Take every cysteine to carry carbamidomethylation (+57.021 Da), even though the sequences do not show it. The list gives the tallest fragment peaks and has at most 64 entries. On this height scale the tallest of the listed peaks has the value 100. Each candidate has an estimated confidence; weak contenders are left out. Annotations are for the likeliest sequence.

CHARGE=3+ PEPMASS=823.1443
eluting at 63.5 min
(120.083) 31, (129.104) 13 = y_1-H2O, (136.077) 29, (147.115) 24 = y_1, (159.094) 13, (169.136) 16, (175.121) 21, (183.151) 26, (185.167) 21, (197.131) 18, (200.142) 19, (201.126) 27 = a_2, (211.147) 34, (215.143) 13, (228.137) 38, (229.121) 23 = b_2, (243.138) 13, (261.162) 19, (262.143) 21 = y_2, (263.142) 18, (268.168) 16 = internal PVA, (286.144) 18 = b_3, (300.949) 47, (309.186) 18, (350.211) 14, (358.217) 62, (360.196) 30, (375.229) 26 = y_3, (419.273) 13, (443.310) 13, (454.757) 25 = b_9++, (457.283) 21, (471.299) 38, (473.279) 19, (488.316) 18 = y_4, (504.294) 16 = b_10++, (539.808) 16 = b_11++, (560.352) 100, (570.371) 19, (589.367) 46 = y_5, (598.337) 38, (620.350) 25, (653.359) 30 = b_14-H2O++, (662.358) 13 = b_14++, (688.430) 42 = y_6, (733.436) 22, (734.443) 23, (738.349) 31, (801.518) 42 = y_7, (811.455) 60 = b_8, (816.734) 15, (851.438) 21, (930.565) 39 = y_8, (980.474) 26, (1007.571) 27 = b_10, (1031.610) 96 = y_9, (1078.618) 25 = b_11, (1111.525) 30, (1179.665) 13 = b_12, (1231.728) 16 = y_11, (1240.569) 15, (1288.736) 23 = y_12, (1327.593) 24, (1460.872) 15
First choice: LDGAAQRVPVATGSLTELVTILDK
Estimated probability: 99%
PTMs: none
Monoisotopic mass: 2466.3694 Da
Mass error: +16.9 ppm
Matched intensity: 41%
Bond coverage: 18 of 23
Protein match: Glyceraldehyde-3-phosphate dehydrogenase (gap, A0AAW9JVP1)
Protein positions: 228-251
Species: Carnobacterium maltaromaticum

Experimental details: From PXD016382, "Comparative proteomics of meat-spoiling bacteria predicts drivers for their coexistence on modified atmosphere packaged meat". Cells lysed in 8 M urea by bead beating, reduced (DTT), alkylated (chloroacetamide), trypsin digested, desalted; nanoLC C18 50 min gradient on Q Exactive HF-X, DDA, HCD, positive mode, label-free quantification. Sample conditions: material: bacterial cells; medium: meat simulation medium; time: exponential growth phase. Digest: trypsin. Spectra were acquired by HCD fragmentation; the instrument was Q Exactive HF-X.